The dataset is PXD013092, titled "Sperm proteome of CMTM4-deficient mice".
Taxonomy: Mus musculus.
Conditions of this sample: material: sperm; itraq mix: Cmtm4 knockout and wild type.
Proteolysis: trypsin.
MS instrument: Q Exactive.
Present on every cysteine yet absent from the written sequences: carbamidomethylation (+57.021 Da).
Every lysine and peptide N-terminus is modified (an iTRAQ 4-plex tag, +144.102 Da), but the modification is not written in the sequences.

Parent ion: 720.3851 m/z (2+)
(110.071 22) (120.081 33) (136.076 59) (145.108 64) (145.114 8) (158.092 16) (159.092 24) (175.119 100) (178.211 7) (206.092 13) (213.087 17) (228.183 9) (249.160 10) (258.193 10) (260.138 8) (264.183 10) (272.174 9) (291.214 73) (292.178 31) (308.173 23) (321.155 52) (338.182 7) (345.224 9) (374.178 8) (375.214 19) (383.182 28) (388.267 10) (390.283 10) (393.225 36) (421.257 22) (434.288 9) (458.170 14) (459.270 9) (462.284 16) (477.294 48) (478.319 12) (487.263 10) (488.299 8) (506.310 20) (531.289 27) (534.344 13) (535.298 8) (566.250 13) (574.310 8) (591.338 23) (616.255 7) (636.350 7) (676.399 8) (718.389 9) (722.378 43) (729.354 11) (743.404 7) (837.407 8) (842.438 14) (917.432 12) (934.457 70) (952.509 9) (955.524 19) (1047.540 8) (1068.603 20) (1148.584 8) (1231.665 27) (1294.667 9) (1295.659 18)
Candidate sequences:
  FTLPDMNWK [very strong]
Mods: only the fixed ones
Calculated mass: 1438.7522 Da
Precursor mass error: +2.4 ppm
Matched intensity: 45%
Bond coverage: 8 of 8
Measured neutral mass: 1438.756 Da
Order not fixed by the main ion series: none
Peaks accounted for: immonium F at 120.08, intact tag at 145.11, immonium W at 159.09, a(1) at 264.18, y(1) at 291.21, b(1) at 292.18, b(2)-H2O at 375.21, b(2) at 393.23, int(PDMN) at 458.17, y(2) at 477.29, a(3) at 478.32, b(3)-H2O at 488.30, b(3) at 506.31, y(3)-NH3 at 574.31, y(3) at 591.34, b(5) at 718.39, y(4) at 722.38, y(5) at 837.41, y(6)-NH3 at 917.43, y(6) at 934.46, y(7) at 1047.54, y(8) at 1148.58